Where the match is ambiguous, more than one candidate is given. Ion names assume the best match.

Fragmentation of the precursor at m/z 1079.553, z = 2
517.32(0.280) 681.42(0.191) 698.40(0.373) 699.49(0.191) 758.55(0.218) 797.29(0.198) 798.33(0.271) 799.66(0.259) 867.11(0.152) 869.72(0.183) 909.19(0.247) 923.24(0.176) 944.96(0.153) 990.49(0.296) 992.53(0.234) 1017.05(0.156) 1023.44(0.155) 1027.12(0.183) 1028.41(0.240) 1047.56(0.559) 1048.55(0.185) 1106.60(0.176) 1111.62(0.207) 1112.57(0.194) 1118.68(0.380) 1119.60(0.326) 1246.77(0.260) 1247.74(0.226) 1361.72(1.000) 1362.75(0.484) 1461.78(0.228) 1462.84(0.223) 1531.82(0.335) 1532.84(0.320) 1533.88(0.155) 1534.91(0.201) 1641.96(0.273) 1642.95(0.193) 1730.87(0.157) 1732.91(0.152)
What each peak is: 517.32 (y5), 758.55 (y8), 1047.56 (y10), 1118.68 (y11), 1246.77 (y12), 1361.72 (y13), 1531.82 (y15), 1730.87 (y17), 698.40 (b7), 1111.62 (b11), 681.42 (b7-NH3), 1641.96 (b16 or y16-H2O), 699.49 (b7+i), 1048.55 (y10+i), 1119.60 (y11+i), 1247.74 (y12+i), 1362.75 (y13+i), 1532.84 (y15+i)
Suggested sequence: (+57.02)-LGTVAQAVDQAC(+57.02)EGAISAVLK (35%); something unlisted (65%)
Measured neutral mass: 2157.091 Da

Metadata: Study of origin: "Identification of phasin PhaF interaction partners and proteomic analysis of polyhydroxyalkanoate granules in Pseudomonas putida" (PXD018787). Sample organism: Pseudomonas putida KT2440. The study identifies proteins interacting with the PHA granule phasin PhaF in Pseudomonas putida KT2440 by His6-PhaF pull-down compared with no-bait controls on Ni-Sepharose. Separately, the PHA granule-associated proteome was determined using granules isolated by glycerol or sucrose gradient methods from cells grown under nitrogen-limited, PHA-accumulating conditions. Sample conditions: strain: KT2440; material: PHA granules; medium: M63 nitrogen-limited minimal medium with 15 mM sodium octanoate; time: 24 hours; extract: sucrose gradient granule isolation. Digestion: trypsin. Instrument = LTQ Orbitrap Velos; fragmentation = CID. Fragments were measured at unit resolution, so match them within 0.5 m/z.